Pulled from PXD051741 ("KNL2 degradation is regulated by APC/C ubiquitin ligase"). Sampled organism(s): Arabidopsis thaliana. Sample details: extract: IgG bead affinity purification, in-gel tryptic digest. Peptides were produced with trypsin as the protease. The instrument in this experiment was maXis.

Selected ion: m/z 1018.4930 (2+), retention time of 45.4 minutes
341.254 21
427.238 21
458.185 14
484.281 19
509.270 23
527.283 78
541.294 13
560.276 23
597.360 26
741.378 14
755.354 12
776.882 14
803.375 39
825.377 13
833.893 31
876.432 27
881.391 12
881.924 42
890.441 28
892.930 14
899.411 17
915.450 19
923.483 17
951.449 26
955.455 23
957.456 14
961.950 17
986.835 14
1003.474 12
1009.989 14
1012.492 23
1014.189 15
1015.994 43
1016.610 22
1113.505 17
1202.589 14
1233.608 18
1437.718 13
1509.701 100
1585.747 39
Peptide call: LPTSGAPVAEYFPAMEEAR
Match confidence: low, 60%
Measured neutral mass: 2034.971 Da
Peaks accounted for:
341.254 21 ?
427.238 21 ?
458.185 14 ?
484.281 19 ?
509.270 23 b6-18
527.283 78 b6
541.294 13 ?
560.276 23 ?
597.360 26 ?
741.378 14 ?
755.354 12 y13^2
776.882 14 ?
803.375 39 y7
825.377 13 ?
833.893 31 ?
876.432 27 ?
881.391 12 ?
881.924 42 ?
890.441 28 ?
892.930 14 ?
899.411 17 ?
915.450 19 ?
923.483 17 b10
951.449 26 ?
955.455 23 ?
957.456 14 ?
961.950 17 y18^2
986.835 14 ?
1003.474 12 ?
1009.989 14 p-17^2
1012.492 23 ?
1014.189 15 ?
1015.994 43 ?
1016.610 22 ?
1113.505 17 y9
1202.589 14 ?
1233.608 18 b12
1437.718 13 ?
1509.701 100 y13
1585.747 39 ?